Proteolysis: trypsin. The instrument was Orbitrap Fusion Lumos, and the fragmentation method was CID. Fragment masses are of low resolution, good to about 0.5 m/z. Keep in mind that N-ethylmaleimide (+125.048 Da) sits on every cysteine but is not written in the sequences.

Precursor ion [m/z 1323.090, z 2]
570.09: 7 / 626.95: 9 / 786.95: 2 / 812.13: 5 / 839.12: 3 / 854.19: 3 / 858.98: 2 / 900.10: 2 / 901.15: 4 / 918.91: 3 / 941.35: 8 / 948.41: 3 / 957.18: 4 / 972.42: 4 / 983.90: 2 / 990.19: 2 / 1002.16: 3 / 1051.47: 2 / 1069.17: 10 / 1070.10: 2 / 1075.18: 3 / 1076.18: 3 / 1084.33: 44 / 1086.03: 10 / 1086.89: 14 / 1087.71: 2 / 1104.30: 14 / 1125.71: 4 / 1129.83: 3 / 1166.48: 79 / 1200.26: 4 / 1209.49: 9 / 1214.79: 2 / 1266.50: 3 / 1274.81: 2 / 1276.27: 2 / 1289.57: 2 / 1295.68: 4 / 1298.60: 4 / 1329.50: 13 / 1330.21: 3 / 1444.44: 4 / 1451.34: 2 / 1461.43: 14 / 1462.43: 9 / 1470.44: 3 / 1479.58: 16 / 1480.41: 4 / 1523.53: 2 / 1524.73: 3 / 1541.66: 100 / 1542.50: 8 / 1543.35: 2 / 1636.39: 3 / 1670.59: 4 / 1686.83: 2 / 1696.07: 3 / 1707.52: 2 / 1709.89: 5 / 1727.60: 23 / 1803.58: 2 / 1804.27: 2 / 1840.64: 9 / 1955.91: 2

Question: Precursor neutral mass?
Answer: M = (m/z − 1.00728) × 2 = 2644.165 Da.

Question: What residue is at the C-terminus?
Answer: That is arginine (R).

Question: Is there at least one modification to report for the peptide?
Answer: No.

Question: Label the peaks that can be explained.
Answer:
570.09,y(5)
812.13,y(7)
941.35,y(8)
1069.17,y(10)
1166.48,y(11)
1329.50,y(12)
1444.44,y(13)
1541.66,y(14)
1670.59,y(15)
1727.60,y(16)
1840.64,y(17)
1955.91,y(18)
1084.33,y(20)++
1209.49,y(22)++
1266.50,y(23)++
1104.30,b(10)
1479.58,b(13)
1051.47,y(10)-H2O
1523.53,y(14)-H2O
901.15,b(8)-NH3
957.18,b(9)-H2O
1298.60,b(12)-H2O
1461.43,b(13)-H2O
1070.10,y(10) iso1
1480.41,b(13) iso1
1542.50,y(14) iso1

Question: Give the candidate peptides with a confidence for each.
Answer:
1) INSYPDDLGEPDYPGAENQPNSPR: confident

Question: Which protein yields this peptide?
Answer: Transmembrane channel-like protein 5 (Tmc5, Q32NZ6), residues 197 to 220.